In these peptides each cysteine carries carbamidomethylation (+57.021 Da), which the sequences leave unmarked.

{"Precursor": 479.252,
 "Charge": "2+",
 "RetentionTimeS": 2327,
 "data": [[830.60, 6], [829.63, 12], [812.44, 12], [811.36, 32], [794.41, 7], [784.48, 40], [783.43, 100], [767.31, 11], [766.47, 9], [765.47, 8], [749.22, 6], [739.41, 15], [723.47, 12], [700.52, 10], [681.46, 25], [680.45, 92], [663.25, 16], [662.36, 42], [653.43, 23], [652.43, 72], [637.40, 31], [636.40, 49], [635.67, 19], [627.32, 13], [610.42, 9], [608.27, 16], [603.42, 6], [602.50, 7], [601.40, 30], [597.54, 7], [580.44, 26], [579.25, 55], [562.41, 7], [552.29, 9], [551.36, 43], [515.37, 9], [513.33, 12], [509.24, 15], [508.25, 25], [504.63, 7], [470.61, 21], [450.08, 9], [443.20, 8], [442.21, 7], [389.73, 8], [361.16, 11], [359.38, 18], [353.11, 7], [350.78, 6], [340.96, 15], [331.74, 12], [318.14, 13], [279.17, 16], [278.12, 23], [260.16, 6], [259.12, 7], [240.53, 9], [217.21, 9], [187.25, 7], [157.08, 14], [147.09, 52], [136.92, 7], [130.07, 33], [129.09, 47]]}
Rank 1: RFGFATMK
Probability correct: 0.98
PTMs: none
Molecular formula: C44H68N12O10S
Backbone bonds with an ion: 5 of 7
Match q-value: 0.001
Neutral mass: 956.489 Da
Assigned peaks: 129.09 -> a1+ or y1-H2O+ | 147.09 -> y1+ | 278.12 -> y2+ | 361.16 -> b3+ | 450.08 -> y4+ | 508.25 -> b4+ | 579.25 -> b5+ | 580.44 -> b5+ isotope | 662.36 -> b6-H2O+ | 680.45 -> b6+ | 681.46 -> b6+ isotope | 794.41 -> b7-NH3+ | 811.36 -> b7+ | 812.44 -> b7+ isotope

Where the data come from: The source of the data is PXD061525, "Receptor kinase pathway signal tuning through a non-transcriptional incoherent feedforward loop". The biological source of the sample is Arabidopsis thaliana. Sample conditions: treatment: CLE45 peptide; material: roots; dose: 20 nM; time: 3 h treatment; extract: anti-GFP immunoprecipitate, gel lane 15-250 kDa. Enzyme used for proteolysis: trypsin. Data were collected on Orbitrap Fusion. MS2 resolution: low (0.5 m/z tolerance).